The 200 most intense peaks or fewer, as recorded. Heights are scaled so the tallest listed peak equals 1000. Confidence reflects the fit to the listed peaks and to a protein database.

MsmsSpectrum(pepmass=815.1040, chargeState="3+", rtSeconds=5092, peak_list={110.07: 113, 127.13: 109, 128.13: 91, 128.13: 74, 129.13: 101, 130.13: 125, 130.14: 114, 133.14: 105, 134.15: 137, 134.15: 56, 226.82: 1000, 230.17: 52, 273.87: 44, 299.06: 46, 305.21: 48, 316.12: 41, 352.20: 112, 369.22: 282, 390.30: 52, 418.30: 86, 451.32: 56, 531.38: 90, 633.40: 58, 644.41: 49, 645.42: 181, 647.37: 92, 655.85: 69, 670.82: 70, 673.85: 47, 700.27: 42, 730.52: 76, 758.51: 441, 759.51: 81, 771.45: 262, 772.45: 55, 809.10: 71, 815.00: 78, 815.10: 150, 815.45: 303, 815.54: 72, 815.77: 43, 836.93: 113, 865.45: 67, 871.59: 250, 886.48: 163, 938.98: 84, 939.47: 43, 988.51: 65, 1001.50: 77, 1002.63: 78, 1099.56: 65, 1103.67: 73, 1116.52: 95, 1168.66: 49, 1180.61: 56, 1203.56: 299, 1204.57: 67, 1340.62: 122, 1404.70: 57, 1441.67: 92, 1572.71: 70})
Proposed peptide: (tmtpro)-LIGGLIMTHSDDN(deam)GFVVPPR (prob. 0.99)
Modifications: a TMTpro tag on the N-terminus and deamidation on N13
Share of listed intensity explained: 67%
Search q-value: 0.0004
Source protein: Proline--tRNA ligase (proS, Q6MIW2)
Species: Bdellovibrio bacteriovorus
Measured neutral mass: 2442.290 Da
Residues the ladder does not order: P18-R20
Labelled peaks:
mz,ion
110.07,imm. H
127.13,tag reporter
128.13,tag reporter
128.13,tag reporter
129.13,tag reporter
130.13,tag reporter
130.14,tag reporter
133.14,tag reporter
134.15,tag reporter
134.15,tag reporter
305.21,whole tag
352.20,y3-NH3
369.22,y3
390.30,a1
418.30,b1
531.38,b2
645.42,b4
670.82,y12++
758.51,b5
759.51,b5 M+1
771.45,y7
772.45,y7 M+1
809.10,p-H2O+++
815.10,p+++
836.93,b13++
865.45,b14++
871.59,b6
886.48,y8
938.98,b15++
939.47,b15++ M+1
988.51,b16++
1001.50,y9
1002.63,b7
1103.67,b8
1116.52,y10
1203.56,y11
1204.57,y11 M+1
1340.62,y12
1441.67,y13
1572.71,y14

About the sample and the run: Protein digestion was performed with trypsin. Instrument of acquisition: Orbitrap Fusion Lumos.